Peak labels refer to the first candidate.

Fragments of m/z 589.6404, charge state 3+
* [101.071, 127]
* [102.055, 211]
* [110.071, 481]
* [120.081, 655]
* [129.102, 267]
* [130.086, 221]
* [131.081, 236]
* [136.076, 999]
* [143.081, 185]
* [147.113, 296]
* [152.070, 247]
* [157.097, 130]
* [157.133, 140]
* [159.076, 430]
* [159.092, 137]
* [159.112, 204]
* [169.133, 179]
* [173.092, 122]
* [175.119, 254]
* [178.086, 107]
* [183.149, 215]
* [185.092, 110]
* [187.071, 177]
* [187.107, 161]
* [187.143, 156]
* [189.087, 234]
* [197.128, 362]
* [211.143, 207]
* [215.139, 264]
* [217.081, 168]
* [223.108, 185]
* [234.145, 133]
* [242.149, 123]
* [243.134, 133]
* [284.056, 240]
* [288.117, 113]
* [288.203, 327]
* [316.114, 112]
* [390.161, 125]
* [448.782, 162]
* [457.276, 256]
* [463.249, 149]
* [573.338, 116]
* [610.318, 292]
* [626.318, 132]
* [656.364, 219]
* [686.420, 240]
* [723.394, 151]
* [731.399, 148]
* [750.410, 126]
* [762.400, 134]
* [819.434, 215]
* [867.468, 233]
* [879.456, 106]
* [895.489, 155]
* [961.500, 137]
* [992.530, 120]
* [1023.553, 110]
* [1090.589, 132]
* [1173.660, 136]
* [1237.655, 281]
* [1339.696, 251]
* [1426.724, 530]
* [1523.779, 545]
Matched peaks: 147.113: y1, 457.276: y4, 819.434: y7, 1090.589: y10, 1237.655: y11, 159.076: b2, 288.117: b3, 129.102: y1-H2O, 130.086: y1-NH3, 1173.660: y11-CH4SO, 731.399: y13-H2O++, 131.081: a2, 316.114: int(GEE), 102.055: immonium E, 120.081: immonium F
Interpretation: TGEEIFGTISM[Oxidation]KPNVK
Estimated confidence: high
Also possible: -
PTMs: oxidation on M11; Elemental formula: C77H127N19O26S; Monoisotopic mass: 1765.8920 Da; Explained intensity: 26%; Backbone bonds with an ion: 7 of 15; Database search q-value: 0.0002; Protein: type I protein arginine methyltransferase (prmt1, F1R3J9); Organism: Danio rerio; Precursor neutral mass: 1765.899 Da

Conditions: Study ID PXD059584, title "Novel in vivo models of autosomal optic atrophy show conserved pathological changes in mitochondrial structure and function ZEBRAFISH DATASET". The sample was prepared from Danio rerio. Conditions of this sample: material: larval heads. The sample was digested using trypsin. The mass spectrometer was Q Exactive. Note that fragments of known charge are reported as if singly charged.